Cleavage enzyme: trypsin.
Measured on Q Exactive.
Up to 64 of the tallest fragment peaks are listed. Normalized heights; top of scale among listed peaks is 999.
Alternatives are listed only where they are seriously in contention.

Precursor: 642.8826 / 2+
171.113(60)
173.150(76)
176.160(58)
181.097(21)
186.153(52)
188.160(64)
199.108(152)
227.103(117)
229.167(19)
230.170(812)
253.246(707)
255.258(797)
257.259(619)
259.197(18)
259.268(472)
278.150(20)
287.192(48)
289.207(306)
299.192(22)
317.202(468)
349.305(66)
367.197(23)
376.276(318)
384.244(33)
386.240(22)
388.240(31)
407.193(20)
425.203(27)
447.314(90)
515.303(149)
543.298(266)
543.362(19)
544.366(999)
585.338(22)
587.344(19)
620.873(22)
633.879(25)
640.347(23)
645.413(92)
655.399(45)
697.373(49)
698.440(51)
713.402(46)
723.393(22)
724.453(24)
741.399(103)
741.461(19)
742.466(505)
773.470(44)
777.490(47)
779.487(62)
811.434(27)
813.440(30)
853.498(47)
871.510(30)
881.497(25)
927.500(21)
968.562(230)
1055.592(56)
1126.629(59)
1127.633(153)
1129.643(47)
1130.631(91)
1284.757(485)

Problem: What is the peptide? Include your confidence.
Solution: (+229.16)-SPEPTPAK(+229.16) [0.99]

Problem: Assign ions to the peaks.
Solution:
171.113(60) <unassigned>
173.150(76) <unassigned>
176.160(58) <unassigned>
181.097(21) <unassigned>
186.153(52) <unassigned>
188.160(64) <unassigned>
199.108(152) <unassigned>
227.103(117) <unassigned>
229.167(19) <unassigned>
230.170(812) <tag ion>
253.246(707) <unassigned>
255.258(797) <unassigned>
257.259(619) <unassigned>
259.197(18) <unassigned>
259.268(472) <unassigned>
278.150(20) <unassigned>
287.192(48) <unassigned>
289.207(306) <a1+>
299.192(22) <unassigned>
317.202(468) <b1+>
349.305(66) <unassigned>
367.197(23) <internal PTPA>
376.276(318) <y1+>
384.244(33) <unassigned>
386.240(22) <unassigned>
388.240(31) <unassigned>
407.193(20) <unassigned>
425.203(27) <internal PEPT>
447.314(90) <y2+>
515.303(149) <a3+>
543.298(266) <b3+>
543.362(19) <unassigned>
544.366(999) <y3+>
585.338(22) <unassigned>
587.344(19) <unassigned>
620.873(22) <unassigned>
633.879(25) <p-H2O++>
640.347(23) <b4+>
645.413(92) <y4+>
655.399(45) <unassigned>
697.373(49) <unassigned>
698.440(51) <unassigned>
713.402(46) <a5+>
723.393(22) <b5-H2O+>
724.453(24) <y5-H2O+>
741.399(103) <b5+>
741.461(19) <unassigned>
742.466(505) <y5+>
773.470(44) <unassigned>
777.490(47) <unassigned>
779.487(62) <unassigned>
811.434(27) <unassigned>
813.440(30) <unassigned>
853.498(47) <y6-H2O+>
871.510(30) <y6+>
881.497(25) <unassigned>
927.500(21) <unassigned>
968.562(230) <y7+>
1055.592(56) <unassigned>
1126.629(59) <unassigned>
1127.633(153) <unassigned>
1129.643(47) <unassigned>
1130.631(91) <unassigned>
1284.757(485) <p+>

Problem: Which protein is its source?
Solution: Oil body-associated protein 2A (KIW84_015179, A0A9D5BQ22, Pisum sativum), residues 7 to 14.

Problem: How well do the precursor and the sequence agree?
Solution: m/z (calc) = 642.8818; error = +1.2 ppm.

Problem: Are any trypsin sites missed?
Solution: No missed cleavages.

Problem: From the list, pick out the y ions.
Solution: y1, y2, y3, y4, y5, y6 and y7.